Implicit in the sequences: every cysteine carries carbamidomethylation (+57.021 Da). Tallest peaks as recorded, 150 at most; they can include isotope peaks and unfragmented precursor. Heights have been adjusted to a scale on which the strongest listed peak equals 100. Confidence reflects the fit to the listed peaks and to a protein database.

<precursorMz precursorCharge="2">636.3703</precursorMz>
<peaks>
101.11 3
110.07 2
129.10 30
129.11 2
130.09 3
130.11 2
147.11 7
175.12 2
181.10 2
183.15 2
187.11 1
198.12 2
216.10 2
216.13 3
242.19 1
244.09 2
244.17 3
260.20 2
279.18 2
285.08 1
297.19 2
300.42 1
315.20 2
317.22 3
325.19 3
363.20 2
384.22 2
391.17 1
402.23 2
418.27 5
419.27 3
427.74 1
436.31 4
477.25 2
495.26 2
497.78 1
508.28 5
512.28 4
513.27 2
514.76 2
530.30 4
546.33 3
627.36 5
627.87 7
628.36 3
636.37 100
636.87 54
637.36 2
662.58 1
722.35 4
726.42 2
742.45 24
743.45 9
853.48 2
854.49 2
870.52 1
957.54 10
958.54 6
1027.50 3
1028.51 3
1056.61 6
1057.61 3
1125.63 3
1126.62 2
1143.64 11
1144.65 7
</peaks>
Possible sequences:
1) KSVSQPVQTGLK [99%]
Modifications: none
Bonds covered: 10 of 11
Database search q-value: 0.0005
Organism: Burkholderia thailandensis
Order taken from the database: P6-V7
Annotation: 147.11 y1, 260.20 y2, 317.22 y3, 418.27 y4, 546.33 y5, 742.45 y7, 870.52 y8, 957.54 y9, 1056.61 y10, 1143.64 y11, 216.13 b2, 315.20 b3, 402.23 b4, 530.30 b5, 726.42 b7, 854.49 b8, 427.74 b8++, 1125.63 b11, 129.10 y1-H2O, 130.09 y1-NH3, 242.19 y2-H2O, 853.48 y8-NH3, 198.12 b2-H2O, 297.19 b3-H2O, 384.22 b4-H2O, 512.28 b5-H2O, 513.27 b5-NH3, 497.78 b10-H2O++, 101.11 a1, 627.36 p-H2O++, 627.87 p-NH3++, 636.37 p++, 187.11 int. SV, 216.10 int. SQ, 325.19 int. QPV, 130.11 y1-H2O 13C, 636.87 p++ 13C, 743.45 y7 13C, 958.54 y9 13C, 1057.61 y10 13C, 1126.62 b11 13C, 1144.65 y11 13C

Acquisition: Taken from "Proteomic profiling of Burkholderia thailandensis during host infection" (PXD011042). The study's record names Homo sapiens and Burkholderia thailandensis. Sample conditions: extract: total lysate (input); fraction: gel band 9. Proteins were proteolysed with trypsin. MS instrument: Q Exactive.